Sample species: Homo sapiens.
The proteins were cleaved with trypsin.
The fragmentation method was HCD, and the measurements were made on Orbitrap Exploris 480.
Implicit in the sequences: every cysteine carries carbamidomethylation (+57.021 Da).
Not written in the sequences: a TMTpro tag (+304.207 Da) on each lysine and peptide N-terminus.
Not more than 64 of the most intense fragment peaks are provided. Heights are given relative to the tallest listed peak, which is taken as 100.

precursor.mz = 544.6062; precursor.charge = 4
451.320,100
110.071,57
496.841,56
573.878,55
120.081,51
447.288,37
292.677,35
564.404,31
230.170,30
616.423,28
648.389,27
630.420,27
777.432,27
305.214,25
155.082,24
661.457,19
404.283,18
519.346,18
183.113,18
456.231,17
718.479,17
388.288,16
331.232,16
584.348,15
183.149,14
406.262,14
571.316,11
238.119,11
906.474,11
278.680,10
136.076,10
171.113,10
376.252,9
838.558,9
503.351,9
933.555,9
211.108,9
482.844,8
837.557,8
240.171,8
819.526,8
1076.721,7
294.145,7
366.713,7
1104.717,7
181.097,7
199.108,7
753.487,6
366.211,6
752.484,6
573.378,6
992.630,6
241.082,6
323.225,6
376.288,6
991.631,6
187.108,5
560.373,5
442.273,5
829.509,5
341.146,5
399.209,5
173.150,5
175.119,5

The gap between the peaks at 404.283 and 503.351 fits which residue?
They sit 99.068 apart, and that matches valine (V) (residue mass 99.068).

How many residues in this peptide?
13 residues in total.

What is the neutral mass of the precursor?
2174.396 Da, obtained as 4 × (m/z − 1.00728).

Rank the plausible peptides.
VVGKPGIPTGPIK (0.99)

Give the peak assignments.
* 451.32 = y1
* 496.84 = b4++
* 573.88 = b6++
* 564.40 = y2
* 630.42 = b7++
* 305.21 = tag ion
* 661.46 = y3
* 404.28 = b1
* 718.48 = y4
* 331.23 = y3++
* 503.35 = b2
* 819.53 = y5
* 376.29 = a1
* 560.37 = b3

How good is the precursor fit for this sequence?
-0.7 ppm, based on a calculated m/z of 544.6066.

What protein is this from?
Titin (TTN, Q8WZ42), residues 20999 to 21011.

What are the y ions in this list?
y1, y2, y3, y4 and y5.

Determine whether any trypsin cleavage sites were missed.
None.